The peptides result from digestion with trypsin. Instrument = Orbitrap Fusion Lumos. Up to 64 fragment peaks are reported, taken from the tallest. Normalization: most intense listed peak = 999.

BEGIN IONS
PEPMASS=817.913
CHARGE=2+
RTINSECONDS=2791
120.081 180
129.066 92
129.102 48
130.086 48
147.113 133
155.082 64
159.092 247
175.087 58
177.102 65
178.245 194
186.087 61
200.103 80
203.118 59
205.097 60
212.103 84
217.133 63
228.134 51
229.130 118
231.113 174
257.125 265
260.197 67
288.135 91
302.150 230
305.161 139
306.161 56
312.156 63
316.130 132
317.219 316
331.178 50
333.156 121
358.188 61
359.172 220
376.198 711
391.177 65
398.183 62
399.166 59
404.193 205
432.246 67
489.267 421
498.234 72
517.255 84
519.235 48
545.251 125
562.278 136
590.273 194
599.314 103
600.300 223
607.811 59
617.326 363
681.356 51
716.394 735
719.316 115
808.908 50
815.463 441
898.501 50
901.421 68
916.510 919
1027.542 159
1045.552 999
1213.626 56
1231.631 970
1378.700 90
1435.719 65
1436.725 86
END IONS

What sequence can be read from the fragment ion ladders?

The precursor at m/z 817.913, charge 2+, has a neutral mass of 1633.811 Da.

The y-ion series, read from the C-terminus, with a start of 19.018 (water plus a proton):
y1 147.113: +128.095 = K
y2 260.197: +113.084 = L/I
y3 317.219: +57.022 = G
y4 432.246: +115.027 = D
y5 489.267: +57.021 = G
y6 617.326: +128.059 = Q
y7 716.394: +99.068 = V
y8 815.463: +99.069 = V
y9 916.510: +101.047 = T
y10 1045.552: +129.042 = E
y11 1231.631: +186.079 = W
y12 1378.700: +147.069 = F
y13 1435.719: +57.019 = G
From the end of the y ladder to the whole peptide (MH+): 199.10 = perhaps A + Q (order unknown)

From the N-terminus, the b series, with one proton (1.007) as its origin:
b? 129.066: +128.059 = perhaps Q, or A + G (order unknown)
b? 200.103: +71.037 = A
b? 257.125: +57.022 = G
b? 404.193: +147.068 = F
b? 590.273: +186.080 = W
b? 719.316: +129.043 = E

What the steps support is <128.059>AGFWETVVQGDGLK; they leave the rest open. Mass does not tell L from I, so L stands for either.

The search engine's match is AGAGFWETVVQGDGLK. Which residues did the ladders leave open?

The gap of 128.059 is AG, calculated 128.059.
The peptide's calculated mass is 1633.810 Da.

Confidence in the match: 99%
Ions assigned: {"y1": 147.11, "y2": 260.20, "y3": 317.22, "y4": 432.25, "y5": 489.27, "y6": 617.33, "y7": 716.39, "y8": 815.46, "y9": 916.51, "y10": 1045.55, "y11": 1231.63, "y12": 1378.70, "y13": 1435.72, "b2": 129.07, "b3": 200.10, "b4": 257.13, "b5": 404.19, "b6": 590.27, "b7": 719.32, "y1-H2O": 129.10, "y1-NH3": 130.09, "y6-H2O": 599.31, "y6-NH3": 600.30, "y9-H2O": 898.50, "y10-H2O": 1027.54, "y11-H2O": 1213.63, "y11-NH3++": 607.81, "b9-H2O": 901.42, "a4": 229.13, "a5": 376.20, "a6": 562.28, "prec-H2O++": 808.91, "internal GF-CO": 177.10, "internal QG": 186.09, "internal GF": 205.10, "internal VQ": 228.13, "internal WE-CO": 288.14, "internal WE": 316.13, "internal GAGF": 333.16, "internal GFW": 391.18, "imm(F)": 120.08, "imm(W)": 159.09, "y13 isotope": 1436.73}